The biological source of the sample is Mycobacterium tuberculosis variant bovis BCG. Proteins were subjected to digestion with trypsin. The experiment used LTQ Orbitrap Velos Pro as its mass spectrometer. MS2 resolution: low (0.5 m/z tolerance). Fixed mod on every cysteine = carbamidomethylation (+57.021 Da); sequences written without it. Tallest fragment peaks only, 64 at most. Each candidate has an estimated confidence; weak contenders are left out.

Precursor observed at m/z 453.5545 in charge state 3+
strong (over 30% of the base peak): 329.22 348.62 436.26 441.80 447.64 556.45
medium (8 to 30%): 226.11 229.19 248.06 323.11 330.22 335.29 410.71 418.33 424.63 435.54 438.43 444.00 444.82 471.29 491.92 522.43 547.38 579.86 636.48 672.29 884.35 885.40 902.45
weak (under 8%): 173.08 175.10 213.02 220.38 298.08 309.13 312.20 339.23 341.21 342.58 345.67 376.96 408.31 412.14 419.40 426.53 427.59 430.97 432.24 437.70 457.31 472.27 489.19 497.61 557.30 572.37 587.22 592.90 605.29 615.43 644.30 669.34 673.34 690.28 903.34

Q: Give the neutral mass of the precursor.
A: 1357.642 Da [(m/z − 1.00728) × 3].

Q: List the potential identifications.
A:
* EADRW[Dioxidation]PDKPGR (probable, 90%)

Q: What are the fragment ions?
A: 173.08 a2, 175.10 y1, 229.19 y4^2, 298.08 b3-H2O, 312.20 y3-NH3, 329.22 y3, 335.29 y6^2, 345.67 b5^2, 348.62 y8^3, 410.71 y10^3, 447.64 precursor-H2O^3, 457.31 y4, 522.43 y8^2, 572.37 y5, 579.86 y9^2, 592.90 b10^2, 615.43 y10^2, 669.34 y6, 672.29 b5-H2O, 673.34 b5-H2O 13C, 690.28 b5, 884.35 b7-H2O, 885.40 b7-H2O 13C, 902.45 b7, 903.34 b7 13C

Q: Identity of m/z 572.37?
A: The m/z 572.37 peak is y5, meaning the last 5 residues (DKPGR), charge 1+.